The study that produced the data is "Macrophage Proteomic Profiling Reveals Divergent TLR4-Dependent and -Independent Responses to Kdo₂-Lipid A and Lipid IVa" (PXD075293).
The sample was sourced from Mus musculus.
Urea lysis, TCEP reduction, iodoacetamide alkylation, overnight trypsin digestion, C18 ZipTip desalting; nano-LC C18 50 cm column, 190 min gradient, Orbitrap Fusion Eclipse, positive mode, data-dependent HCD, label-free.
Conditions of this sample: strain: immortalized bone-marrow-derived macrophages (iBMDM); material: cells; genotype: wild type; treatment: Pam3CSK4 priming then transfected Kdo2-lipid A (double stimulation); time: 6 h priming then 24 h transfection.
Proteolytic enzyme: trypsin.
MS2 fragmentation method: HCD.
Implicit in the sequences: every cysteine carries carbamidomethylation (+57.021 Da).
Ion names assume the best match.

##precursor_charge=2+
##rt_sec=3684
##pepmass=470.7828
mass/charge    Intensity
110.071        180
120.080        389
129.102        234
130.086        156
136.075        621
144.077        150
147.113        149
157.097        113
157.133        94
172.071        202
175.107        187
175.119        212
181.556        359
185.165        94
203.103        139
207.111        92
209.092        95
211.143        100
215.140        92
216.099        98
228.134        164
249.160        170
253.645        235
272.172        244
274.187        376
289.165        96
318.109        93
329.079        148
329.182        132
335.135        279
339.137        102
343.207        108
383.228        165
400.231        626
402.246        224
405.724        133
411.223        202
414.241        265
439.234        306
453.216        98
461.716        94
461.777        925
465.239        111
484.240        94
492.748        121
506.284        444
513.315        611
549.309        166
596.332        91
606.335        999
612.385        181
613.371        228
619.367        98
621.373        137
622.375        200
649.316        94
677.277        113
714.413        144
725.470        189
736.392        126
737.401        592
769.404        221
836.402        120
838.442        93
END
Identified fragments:
- 175.119: y1
- 216.099: b2
- 272.172: y2
- 329.182: b3
- 343.207: y3
- 400.231: y4
- 411.223: b4-NH3
- 461.777: p-H2O(2+)
- 513.315: y5
- 612.385: y6
- 725.470: y7
Suggested sequence: QSLVLGAPR - 99%
Elemental formula: C41H73N13O12; Calculated mass: 939.5502 Da; Error: +0.9 ppm; Neutral mass: 939.551 Da; Order not shown by the fragments: Q1-S2